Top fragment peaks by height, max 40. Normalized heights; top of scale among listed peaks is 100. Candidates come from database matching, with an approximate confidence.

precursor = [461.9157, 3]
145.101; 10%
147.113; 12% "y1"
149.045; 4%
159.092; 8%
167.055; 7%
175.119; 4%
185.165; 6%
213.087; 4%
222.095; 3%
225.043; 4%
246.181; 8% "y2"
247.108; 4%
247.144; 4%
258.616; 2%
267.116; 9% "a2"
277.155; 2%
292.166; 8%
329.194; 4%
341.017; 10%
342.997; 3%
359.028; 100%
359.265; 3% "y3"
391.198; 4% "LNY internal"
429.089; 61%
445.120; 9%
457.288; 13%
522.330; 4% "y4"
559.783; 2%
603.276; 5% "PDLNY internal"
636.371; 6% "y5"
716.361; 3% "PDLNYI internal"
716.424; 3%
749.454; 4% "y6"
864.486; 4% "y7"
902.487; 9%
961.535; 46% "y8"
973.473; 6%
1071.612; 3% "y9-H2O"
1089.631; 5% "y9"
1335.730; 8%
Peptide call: MYKPDLNYIVK
Match confidence: very high
Alternatives: none
Mods: none; Chemical formula: C65H102N14O17S; Precursor mass error: -1.1 ppm; Explained intensity: 28%; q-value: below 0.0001; Source protein: Collagen alpha-5(VI) chain (Col6a5, A6H584); Position in protein: 2174-2184; Taxon: Mus musculus; Measured neutral mass: 1382.725 Da; Order taken from the database: M1-Y2

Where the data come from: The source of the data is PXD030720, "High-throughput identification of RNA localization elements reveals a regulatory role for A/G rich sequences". Organism: Mus musculus. Experimental condition: material: RNA pull-down eluate from differentiated neuronal cell lysate; extract: desthiobiotinylated RNA affinity purification. Proteolysis was carried out with trypsin. Note that the instrument was Q Exactive HF. Where isotope peaks gave a fragment's charge, it was converted to its singly charged m/z.